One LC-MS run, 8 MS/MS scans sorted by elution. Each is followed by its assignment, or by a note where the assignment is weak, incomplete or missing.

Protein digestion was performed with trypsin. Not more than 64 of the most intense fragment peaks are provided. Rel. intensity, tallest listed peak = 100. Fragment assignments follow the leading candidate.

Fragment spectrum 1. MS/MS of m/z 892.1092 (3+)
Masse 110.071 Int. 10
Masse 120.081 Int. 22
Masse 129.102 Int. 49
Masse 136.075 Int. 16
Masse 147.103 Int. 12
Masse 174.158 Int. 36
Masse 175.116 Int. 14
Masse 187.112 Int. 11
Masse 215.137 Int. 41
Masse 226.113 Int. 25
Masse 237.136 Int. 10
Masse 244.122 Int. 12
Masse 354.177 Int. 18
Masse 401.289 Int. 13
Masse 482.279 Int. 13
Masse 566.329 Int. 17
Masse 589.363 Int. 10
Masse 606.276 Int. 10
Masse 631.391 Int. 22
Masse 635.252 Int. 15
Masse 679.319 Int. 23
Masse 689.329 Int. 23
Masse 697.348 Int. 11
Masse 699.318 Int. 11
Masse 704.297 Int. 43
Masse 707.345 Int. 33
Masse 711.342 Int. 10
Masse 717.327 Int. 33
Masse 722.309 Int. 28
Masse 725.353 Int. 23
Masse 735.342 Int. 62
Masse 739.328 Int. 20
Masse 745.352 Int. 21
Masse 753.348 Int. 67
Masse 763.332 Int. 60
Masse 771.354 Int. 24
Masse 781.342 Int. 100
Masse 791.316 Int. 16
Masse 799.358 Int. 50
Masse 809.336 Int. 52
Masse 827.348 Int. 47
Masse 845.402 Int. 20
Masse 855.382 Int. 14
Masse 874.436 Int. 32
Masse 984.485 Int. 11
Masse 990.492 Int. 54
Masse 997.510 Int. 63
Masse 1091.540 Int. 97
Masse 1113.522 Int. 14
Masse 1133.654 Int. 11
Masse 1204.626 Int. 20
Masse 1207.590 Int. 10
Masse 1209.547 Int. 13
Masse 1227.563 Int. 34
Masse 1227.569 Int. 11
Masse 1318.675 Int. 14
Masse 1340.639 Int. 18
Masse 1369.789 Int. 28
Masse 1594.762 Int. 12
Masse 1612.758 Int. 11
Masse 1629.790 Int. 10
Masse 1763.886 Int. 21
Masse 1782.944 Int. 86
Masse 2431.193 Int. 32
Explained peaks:
m/z 175.12: y1
m/z 401.29: y3
m/z 631.39: y5
m/z 990.49: y8
m/z 1091.54: y9
m/z 1204.63: y10
m/z 1318.68: y11
m/z 2431.19: y20
m/z 735.34: b12++
m/z 1207.59: y20-NH3++
m/z 215.14: a2
m/z 354.18: int PQQ
m/z 120.08: Imm-F
Putative peptide: ELPQQKPEFEENLTDEDMVILR selected as M+1, probability 0.90
Neutral mass: 2673.306 Da (M+1 peak)

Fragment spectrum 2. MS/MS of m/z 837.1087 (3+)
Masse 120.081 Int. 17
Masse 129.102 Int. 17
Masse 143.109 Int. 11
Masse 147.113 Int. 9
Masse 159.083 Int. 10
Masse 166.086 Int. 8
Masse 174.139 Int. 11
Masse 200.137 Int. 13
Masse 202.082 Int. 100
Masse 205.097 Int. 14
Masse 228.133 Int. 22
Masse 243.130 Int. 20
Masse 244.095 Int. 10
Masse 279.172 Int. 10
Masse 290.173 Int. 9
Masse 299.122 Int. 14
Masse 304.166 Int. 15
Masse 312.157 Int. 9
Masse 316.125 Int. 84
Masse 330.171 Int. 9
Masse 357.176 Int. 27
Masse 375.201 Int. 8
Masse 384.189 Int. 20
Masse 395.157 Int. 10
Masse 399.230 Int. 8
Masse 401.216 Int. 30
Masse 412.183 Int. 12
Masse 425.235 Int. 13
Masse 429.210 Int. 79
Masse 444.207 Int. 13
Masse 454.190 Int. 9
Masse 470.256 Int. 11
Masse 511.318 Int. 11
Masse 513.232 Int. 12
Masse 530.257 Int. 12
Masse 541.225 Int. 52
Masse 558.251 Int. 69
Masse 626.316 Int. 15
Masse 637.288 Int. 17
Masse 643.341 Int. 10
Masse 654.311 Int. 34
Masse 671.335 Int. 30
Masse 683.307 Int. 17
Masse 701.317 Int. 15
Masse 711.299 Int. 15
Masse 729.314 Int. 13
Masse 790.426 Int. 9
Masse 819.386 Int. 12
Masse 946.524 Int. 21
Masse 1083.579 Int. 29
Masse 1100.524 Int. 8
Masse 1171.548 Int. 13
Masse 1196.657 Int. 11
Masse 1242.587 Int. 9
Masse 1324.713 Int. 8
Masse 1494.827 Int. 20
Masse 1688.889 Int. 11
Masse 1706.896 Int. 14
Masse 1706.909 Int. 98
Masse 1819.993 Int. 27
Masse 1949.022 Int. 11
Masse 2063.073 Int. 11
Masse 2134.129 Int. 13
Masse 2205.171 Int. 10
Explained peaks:
m/z 147.11: y1
m/z 790.43: y7
m/z 946.52: y9
m/z 1083.58: y10
m/z 1196.66: y11
m/z 1324.71: y12
m/z 1494.83: y14
m/z 1706.91: y16
m/z 1819.99: y17
m/z 1949.02: y18
m/z 2063.07: y19
m/z 2134.13: y20
m/z 2205.17: y21
m/z 205.10: b2
m/z 304.17: b3
m/z 375.20: b4
m/z 129.10: y1-H2O
m/z 1688.89: y16-H2O
m/z 228.13: int GVA
m/z 357.18: int NEL
m/z 120.08: Imm-F
Putative peptide: FGVAANELPDGIQIHGVNSISELK selected as M+1, probability 0.98
Neutral mass: 2508.304 Da (M+1 peak)

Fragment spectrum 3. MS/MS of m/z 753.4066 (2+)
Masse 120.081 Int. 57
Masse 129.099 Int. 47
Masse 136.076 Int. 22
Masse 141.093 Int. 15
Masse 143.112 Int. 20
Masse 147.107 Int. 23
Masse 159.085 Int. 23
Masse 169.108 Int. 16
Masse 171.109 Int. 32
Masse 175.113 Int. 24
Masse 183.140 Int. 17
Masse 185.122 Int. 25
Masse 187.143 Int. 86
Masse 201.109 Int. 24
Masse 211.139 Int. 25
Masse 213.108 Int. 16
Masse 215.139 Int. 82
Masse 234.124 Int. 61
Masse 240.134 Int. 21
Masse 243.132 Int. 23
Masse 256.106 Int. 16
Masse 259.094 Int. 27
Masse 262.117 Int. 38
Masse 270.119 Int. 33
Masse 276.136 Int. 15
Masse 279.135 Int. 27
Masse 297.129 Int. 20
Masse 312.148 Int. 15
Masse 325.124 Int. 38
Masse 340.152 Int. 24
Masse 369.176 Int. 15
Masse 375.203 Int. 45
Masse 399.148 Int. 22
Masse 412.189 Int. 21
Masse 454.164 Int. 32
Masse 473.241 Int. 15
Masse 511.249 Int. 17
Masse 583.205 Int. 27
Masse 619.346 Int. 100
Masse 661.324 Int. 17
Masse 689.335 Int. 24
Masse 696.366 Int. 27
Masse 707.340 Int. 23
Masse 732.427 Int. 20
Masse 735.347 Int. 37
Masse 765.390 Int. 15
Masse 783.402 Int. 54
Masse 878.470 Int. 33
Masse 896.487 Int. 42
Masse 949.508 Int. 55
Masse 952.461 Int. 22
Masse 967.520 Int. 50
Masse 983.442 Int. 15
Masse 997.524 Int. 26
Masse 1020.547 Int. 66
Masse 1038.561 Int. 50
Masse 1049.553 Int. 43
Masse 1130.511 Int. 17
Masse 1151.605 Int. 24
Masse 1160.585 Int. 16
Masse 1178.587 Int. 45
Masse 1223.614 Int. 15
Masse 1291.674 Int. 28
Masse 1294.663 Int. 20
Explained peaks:
m/z 619.35: y5
m/z 732.43: y6
m/z 1049.55: y9
m/z 1178.59: y10
m/z 1291.67: y11
m/z 215.14: b2
m/z 1160.59: y10-H2O
m/z 187.14: a2
m/z 473.24: int PLFD
m/z 120.08: Imm-F
Putative peptide: TLIETTDIPLFDK, probability 0.85 or anything else, probability 0.15
Neutral mass: 1504.799 Da

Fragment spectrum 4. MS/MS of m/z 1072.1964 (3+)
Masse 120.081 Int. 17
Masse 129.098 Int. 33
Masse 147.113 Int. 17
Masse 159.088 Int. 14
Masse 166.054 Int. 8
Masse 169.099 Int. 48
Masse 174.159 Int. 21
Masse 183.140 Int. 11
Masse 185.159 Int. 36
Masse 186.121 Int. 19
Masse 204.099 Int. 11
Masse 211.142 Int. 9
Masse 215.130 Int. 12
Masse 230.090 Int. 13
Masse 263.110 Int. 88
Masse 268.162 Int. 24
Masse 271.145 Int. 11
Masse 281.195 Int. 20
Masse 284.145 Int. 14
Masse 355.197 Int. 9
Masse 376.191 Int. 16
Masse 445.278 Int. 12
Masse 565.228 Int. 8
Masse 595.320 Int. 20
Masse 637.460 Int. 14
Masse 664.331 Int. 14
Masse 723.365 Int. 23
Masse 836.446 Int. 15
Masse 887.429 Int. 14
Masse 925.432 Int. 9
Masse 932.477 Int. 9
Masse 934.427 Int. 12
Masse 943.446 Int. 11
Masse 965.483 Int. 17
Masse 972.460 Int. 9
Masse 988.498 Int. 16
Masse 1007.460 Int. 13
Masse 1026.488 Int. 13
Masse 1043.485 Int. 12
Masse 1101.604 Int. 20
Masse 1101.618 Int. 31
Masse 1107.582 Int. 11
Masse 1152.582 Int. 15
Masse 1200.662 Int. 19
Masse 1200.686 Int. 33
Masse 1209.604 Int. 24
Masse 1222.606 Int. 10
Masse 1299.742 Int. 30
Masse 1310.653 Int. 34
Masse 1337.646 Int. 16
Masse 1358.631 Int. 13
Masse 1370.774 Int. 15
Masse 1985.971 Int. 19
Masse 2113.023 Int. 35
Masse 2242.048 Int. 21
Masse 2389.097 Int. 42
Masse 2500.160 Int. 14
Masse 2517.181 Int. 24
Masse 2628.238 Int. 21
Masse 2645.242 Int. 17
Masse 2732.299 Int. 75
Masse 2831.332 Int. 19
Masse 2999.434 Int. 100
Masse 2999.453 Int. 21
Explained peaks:
m/z 147.11: y1
m/z 445.28: y4
m/z 1107.58: y9
m/z 1222.61: y10
m/z 1337.65: y11
m/z 2113.02: y19
m/z 2242.05: y20
m/z 2389.10: y21
m/z 2517.18: y22
m/z 2645.24: y23
m/z 2732.30: y24
m/z 2831.33: y25
m/z 2999.43: y27
m/z 2500.16: y22-NH3
m/z 2628.24: y23-NH3
m/z 355.20: int PAVS
m/z 120.08: Imm-F
Putative peptide: IVPAVSQQFEGAGNSNFKDDFESWLNLAK selected as M+3, probability 0.90
Neutral mass: 3213.567 Da (M+3 peak)

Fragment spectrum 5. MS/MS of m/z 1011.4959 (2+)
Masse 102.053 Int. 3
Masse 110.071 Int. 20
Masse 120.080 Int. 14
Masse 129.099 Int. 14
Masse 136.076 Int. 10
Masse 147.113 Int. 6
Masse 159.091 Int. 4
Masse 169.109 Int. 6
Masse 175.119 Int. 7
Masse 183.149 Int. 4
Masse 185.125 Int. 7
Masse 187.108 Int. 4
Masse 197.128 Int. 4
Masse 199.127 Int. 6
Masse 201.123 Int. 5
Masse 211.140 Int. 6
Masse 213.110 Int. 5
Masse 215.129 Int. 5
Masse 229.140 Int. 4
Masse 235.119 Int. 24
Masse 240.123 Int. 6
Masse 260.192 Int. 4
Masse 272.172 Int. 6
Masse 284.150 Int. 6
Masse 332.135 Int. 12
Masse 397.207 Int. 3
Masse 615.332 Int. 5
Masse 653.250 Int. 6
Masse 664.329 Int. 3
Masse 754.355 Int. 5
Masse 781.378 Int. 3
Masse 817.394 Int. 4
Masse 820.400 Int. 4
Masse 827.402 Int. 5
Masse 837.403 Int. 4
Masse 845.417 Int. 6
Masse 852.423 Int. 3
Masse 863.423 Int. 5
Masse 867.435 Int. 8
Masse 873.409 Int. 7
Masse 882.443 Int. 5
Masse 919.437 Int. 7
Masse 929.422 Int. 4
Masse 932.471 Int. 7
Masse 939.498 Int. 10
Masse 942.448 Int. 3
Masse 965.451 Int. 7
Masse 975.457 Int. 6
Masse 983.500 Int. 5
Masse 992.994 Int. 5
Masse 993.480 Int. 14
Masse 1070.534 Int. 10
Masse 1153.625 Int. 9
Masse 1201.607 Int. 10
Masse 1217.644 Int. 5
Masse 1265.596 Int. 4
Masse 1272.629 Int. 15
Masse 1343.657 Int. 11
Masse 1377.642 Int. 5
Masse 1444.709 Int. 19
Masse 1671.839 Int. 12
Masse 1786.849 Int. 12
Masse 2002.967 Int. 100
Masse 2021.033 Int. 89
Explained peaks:
m/z 175.12: y1
m/z 939.50: y9
m/z 1070.53: y10
m/z 1201.61: y11
m/z 1272.63: y12
m/z 1343.66: y13
m/z 1444.71: y14
m/z 1671.84: y16
m/z 1786.85: y17
m/z 942.45: y18++
m/z 235.12: b2
m/z 820.40: b8
m/z 827.40: y16-H2O++
m/z 332.14: b3-H2O
m/z 110.07: Imm-H
m/z 120.08: Imm-F
Putative peptide: HPDNITAAMMGGFVGSFLR selected as M+1, probability 0.99
Neutral mass: 2020.977 Da (M+1 peak)

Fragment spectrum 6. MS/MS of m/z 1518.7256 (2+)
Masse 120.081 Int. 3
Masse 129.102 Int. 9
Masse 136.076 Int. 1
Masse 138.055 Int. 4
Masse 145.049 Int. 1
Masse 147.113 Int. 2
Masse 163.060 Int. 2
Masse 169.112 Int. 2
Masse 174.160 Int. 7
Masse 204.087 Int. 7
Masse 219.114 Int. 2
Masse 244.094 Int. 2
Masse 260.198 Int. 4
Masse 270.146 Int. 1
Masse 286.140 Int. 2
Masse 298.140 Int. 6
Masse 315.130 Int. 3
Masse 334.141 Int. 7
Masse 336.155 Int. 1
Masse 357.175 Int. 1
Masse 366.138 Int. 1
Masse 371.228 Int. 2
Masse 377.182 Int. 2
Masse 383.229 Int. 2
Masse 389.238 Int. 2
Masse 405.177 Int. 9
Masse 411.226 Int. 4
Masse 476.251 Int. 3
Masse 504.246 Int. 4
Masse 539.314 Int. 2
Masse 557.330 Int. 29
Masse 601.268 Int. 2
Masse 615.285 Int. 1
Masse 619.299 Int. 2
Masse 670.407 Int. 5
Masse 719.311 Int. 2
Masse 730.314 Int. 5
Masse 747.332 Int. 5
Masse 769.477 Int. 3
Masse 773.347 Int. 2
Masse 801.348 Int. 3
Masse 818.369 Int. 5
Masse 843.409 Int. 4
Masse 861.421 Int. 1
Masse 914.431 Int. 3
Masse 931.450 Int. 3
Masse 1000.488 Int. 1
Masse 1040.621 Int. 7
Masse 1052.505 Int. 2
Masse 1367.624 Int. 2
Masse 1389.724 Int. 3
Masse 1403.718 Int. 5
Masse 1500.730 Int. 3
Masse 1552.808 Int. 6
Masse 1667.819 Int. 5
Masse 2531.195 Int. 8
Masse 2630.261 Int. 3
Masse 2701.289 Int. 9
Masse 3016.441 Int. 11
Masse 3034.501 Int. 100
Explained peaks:
m/z 147.11: y1
m/z 260.20: y2
m/z 389.24: y3
m/z 557.33: y5
m/z 670.41: y6
m/z 769.48: y7
m/z 1040.62: y9
m/z 1389.72: y12
m/z 1552.81: y13
m/z 1667.82: y14
m/z 1052.51: y18++
m/z 2531.20: y22
m/z 2630.26: y23
m/z 2701.29: y24
m/z 219.11: b2
m/z 334.14: b3
m/z 405.18: b4
m/z 504.25: b5
m/z 747.33: b7
m/z 818.37: b8
m/z 931.45: b9
m/z 1367.62: b13
m/z 129.10: y1-H2O
m/z 371.23: y3-H2O
m/z 539.31: y5-H2O
m/z 601.27: b6-NH3
m/z 730.31: b7-NH3
m/z 801.35: b8-NH3
m/z 914.43: b9-NH3
m/z 1000.49: b10-H2O
m/z 377.18: a4
m/z 476.25: a5
m/z 244.09: int NE
m/z 286.14: int DAV
m/z 298.14: int PAE
m/z 315.13: int NEA
m/z 357.18: int ADAV
m/z 411.23: int LPAE
m/z 120.08: Imm-F
m/z 136.08: Imm-Y
Putative peptide: FADAVNEALSSFDDYSFDRDVLPAELK selected as M+2, probability 0.99
Neutral mass: 3035.437 Da (M+2 peak)

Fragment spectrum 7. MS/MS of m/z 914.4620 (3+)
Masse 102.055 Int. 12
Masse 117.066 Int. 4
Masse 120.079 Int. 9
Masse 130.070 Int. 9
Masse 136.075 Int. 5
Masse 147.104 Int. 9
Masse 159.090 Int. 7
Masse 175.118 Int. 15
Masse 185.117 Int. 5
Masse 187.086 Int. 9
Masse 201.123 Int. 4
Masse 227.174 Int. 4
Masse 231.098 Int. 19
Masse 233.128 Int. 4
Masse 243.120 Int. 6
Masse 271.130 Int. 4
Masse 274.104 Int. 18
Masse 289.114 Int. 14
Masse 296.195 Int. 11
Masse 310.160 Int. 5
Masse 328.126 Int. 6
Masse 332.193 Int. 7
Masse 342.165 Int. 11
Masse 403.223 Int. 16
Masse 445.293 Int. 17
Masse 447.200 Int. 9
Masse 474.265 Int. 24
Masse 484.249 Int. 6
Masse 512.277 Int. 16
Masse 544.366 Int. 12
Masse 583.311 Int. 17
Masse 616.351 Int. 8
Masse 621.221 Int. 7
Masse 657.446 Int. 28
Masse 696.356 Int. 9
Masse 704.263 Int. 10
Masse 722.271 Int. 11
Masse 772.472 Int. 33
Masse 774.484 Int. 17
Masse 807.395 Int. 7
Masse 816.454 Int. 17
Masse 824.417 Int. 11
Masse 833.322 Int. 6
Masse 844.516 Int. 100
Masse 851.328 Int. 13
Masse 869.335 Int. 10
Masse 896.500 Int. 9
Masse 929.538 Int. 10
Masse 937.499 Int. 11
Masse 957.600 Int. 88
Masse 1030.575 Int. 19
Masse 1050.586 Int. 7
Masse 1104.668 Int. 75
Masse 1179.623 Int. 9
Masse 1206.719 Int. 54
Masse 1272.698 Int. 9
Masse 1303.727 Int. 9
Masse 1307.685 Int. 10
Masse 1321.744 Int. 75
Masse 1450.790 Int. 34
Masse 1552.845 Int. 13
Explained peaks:
m/z 696.36: y6
m/z 824.42: y7
m/z 937.50: y8
m/z 1050.59: y9
m/z 1179.62: y10
m/z 1307.69: y11
m/z 231.10: b2
m/z 807.40: y7-NH3
m/z 102.06: Imm-E
m/z 136.08: Imm-Y
m/z 159.09: Imm-W
Putative peptide: TESEETLTWNQIQELIQSGELYK selected as M+2, probability 0.80 or TESEETLTWN(deam)QIQELIQSGELYK selected as M+1, probability 0.05 or anything else, probability 0.15
The 1 Da shift has two readings: isotope or deamidation.
Neutral mass: 2740.364 Da (M+2 peak)

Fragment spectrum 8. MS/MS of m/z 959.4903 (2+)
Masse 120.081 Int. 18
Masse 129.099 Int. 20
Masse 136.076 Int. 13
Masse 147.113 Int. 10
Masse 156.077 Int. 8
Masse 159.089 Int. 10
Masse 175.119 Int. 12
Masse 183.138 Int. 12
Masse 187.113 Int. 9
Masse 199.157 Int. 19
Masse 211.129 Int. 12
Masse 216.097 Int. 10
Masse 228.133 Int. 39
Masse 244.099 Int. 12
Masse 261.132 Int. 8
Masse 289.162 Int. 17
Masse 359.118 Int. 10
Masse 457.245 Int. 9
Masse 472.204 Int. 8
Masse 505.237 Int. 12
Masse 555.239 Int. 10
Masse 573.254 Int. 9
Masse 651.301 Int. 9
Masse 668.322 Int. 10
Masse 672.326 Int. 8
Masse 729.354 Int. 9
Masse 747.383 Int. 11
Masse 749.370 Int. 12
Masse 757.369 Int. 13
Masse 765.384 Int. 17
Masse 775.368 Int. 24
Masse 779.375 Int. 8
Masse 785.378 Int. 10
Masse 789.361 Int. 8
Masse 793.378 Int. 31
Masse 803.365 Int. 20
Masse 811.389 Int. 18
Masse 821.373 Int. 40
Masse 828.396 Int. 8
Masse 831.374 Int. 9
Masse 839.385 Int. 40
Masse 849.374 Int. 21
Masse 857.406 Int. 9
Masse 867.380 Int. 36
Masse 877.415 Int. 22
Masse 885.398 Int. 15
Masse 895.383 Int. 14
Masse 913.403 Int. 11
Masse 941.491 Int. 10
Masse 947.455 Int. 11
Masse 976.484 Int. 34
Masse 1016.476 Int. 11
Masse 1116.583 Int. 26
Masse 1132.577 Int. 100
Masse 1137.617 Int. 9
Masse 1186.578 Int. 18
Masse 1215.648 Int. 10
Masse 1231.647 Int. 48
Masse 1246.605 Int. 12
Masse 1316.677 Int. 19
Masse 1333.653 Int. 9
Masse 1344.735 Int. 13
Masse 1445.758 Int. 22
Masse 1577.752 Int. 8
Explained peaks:
m/z 175.12: y1
m/z 289.16: y2
m/z 505.24: y4
m/z 749.37: y6
m/z 877.42: y7
m/z 976.48: y8
m/z 1132.58: y10
m/z 1231.65: y11
m/z 1344.74: y12
m/z 1445.76: y13
m/z 228.13: b2
m/z 472.20: b4
m/z 573.25: b5
m/z 941.49: b9
m/z 555.24: b5-H2O
m/z 668.32: b6-H2O
m/z 359.12: int NED
Putative peptide: LNEDTLVGVVQMITDNR selected as M+1, probability 0.99
Neutral mass: 1916.966 Da (M+1 peak)